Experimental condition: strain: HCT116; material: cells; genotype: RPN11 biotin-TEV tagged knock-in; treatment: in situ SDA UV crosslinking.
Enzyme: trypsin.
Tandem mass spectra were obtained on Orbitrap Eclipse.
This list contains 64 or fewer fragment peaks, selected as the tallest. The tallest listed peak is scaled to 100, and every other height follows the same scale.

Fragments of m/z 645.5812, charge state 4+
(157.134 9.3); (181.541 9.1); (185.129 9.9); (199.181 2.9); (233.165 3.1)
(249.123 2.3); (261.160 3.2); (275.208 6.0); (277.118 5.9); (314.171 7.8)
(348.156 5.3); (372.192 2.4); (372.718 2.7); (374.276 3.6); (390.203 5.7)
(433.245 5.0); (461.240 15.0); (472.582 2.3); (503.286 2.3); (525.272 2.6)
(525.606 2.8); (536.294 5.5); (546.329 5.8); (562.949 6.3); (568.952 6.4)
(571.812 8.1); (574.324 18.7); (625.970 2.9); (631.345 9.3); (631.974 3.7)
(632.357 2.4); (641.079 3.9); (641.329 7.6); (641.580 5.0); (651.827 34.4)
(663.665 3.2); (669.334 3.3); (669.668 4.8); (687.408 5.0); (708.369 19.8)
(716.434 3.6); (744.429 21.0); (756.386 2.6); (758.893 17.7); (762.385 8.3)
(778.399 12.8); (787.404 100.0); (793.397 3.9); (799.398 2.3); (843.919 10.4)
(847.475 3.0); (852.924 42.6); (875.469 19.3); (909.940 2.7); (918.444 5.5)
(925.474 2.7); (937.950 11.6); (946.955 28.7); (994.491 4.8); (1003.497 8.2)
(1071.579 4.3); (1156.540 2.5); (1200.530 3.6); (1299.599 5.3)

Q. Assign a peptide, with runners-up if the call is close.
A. {"LAEFIIGMMGTLC(cam)APARDEEVKK": "99%"}

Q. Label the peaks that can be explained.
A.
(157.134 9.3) a(2)+; (181.541 9.1) ?; (185.129 9.9) b(2)+; (199.181 2.9) ?; (233.165 3.1) int FI-CO
(249.123 2.3) int EF-CO; (261.160 3.2) int FI; (275.208 6.0) y(2)+; (277.118 5.9) int EF; (314.171 7.8) b(3)+
(348.156 5.3) int AEF; (372.192 2.4) int EFI-H2O; (372.718 2.7) ?; (374.276 3.6) y(3)+; (390.203 5.7) int EFI
(433.245 5.0) a(4)+; (461.240 15.0) b(4)+; (472.582 2.3) y(12)+++; (503.286 2.3) int EFII; (525.272 2.6) y(14)+++
(525.606 2.8) y(14)+++ isotope; (536.294 5.5) y(9)++; (546.329 5.8) a(5)+; (562.949 6.3) ?; (568.952 6.4) y(15)+++
(571.812 8.1) y(10)++; (574.324 18.7) b(5)+; (625.970 2.9) ?; (631.345 9.3) ?; (631.974 3.7) ?
(632.357 2.4) y(5)+; (641.079 3.9) prec-H2O++++; (641.329 7.6) prec-NH3++++; (641.580 5.0) prec-NH3++++ isotope; (651.827 34.4) y(11)++
(663.665 3.2) ?; (669.334 3.3) y(18)+++; (669.668 4.8) y(18)+++ isotope; (687.408 5.0) b(6)+; (708.369 19.8) y(12)++
(716.434 3.6) a(7)+; (744.429 21.0) b(7)+; (756.386 2.6) ?; (758.893 17.7) y(13)++; (762.385 8.3) ?
(778.399 12.8) y(14)-H2O++; (787.404 100.0) y(14)++; (793.397 3.9) ?; (799.398 2.3) ?; (843.919 10.4) y(15)-H2O++
(847.475 3.0) a(8)+; (852.924 42.6) y(15)++; (875.469 19.3) b(8)+; (909.940 2.7) ?; (918.444 5.5) y(16)++
(925.474 2.7) ?; (937.950 11.6) y(17)-H2O++; (946.955 28.7) y(17)++; (994.491 4.8) y(18)-H2O++; (1003.497 8.2) y(18)++
(1071.579 4.3) y(9)+; (1156.540 2.5) ?; (1200.530 3.6) ?; (1299.599 5.3) ?

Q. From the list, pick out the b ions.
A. b2, b3, b4, b5, b6, b7 and b8.

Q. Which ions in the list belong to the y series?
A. y2, y3, y5, y9, y10, y11, y12, y13, y14, y15, y16, y17 and y18.